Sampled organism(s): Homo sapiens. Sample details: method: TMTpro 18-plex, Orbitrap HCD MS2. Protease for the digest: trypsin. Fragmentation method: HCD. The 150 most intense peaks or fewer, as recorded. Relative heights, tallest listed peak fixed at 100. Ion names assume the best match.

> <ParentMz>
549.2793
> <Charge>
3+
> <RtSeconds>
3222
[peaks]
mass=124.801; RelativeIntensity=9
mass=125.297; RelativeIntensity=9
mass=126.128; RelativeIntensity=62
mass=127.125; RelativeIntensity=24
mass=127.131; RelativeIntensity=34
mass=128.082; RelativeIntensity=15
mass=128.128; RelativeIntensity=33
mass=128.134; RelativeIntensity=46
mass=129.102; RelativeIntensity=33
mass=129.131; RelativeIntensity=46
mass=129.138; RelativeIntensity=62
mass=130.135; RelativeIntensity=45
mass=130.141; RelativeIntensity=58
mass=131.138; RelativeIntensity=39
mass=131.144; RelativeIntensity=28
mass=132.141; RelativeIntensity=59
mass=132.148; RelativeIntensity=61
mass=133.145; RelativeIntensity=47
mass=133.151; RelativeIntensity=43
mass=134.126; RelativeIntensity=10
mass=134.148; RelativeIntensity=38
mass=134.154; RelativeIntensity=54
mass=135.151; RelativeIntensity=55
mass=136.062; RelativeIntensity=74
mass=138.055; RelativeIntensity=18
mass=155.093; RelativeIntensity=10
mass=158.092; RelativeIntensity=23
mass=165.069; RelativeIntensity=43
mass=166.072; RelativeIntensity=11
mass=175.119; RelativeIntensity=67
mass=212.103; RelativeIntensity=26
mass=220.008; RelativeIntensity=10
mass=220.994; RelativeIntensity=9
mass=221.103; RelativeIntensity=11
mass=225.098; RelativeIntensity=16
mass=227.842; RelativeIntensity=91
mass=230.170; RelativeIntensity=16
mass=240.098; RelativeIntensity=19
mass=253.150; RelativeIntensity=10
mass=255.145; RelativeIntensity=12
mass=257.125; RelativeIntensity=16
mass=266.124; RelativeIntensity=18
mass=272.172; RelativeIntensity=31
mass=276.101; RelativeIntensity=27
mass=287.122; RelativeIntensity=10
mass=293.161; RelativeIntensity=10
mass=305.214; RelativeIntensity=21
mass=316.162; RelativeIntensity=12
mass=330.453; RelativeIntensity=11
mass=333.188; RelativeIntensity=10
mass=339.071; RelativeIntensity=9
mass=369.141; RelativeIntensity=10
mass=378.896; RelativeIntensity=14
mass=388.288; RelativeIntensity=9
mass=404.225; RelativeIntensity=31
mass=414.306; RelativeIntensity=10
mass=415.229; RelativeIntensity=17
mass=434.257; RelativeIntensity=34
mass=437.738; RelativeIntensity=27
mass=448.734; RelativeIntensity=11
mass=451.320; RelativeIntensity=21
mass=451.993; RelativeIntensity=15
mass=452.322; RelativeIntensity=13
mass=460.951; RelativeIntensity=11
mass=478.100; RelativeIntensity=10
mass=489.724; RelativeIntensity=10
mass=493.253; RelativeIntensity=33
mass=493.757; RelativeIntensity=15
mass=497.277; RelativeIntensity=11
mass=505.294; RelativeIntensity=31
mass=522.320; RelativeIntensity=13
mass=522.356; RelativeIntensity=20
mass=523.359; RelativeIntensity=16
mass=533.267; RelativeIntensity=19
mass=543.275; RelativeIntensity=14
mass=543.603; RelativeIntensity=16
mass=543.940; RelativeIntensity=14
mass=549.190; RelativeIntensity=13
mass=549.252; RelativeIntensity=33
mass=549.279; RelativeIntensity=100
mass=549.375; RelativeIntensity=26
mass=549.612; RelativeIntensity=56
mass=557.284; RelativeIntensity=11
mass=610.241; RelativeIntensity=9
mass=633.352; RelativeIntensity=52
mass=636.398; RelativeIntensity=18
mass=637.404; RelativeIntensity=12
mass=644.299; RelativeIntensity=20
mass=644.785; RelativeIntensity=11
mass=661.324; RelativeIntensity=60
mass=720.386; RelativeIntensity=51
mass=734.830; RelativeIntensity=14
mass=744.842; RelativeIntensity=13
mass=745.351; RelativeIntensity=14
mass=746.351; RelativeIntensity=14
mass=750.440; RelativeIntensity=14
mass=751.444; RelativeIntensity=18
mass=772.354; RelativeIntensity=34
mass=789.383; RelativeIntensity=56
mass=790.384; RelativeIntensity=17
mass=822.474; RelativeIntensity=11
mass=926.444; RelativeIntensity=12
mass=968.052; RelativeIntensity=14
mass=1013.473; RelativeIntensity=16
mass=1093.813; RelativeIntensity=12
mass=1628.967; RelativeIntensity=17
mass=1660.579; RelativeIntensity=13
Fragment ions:
175.119 y1
333.188 y3
404.225 y4
533.267 y5
661.324 y6
789.383 y7
926.444 y8
1013.473 y9
434.257 b1
505.294 b2
633.352 b3
720.386 b4
493.253 b6++
557.284 b7++
158.092 y1-NH3
316.162 y3-NH3
644.299 y6-NH3
772.354 y7-NH3
543.275 p-H2O+++
543.603 p-NH3+++
549.279 p+++
305.214 cleaved tag
126.128 tag reporter
127.125 tag reporter
127.131 tag reporter
128.128 tag reporter
128.134 tag reporter
129.131 tag reporter
129.138 tag reporter
130.135 tag reporter
130.141 tag reporter
131.138 tag reporter
131.144 tag reporter
132.141 tag reporter
132.148 tag reporter
133.145 tag reporter
133.151 tag reporter
134.148 tag reporter
134.154 tag reporter
135.151 tag reporter
493.757 b6++ isotope
543.940 p-NH3+++ isotope
549.612 p+++ isotope
790.384 y7 isotope
Rank 1: [+304.2071]-EAQSHQQEAASR
Confidence: 0.99
Other contenders: n/a
Molecular formula: C60[13C]7H109N21[15N]2O25
Error: +1.2 ppm
Intensity explained: 60%
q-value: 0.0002
Species: Homo sapiens
Neutral mass: 1644.816 Da
Order not fixed by the main ion series: A10-S11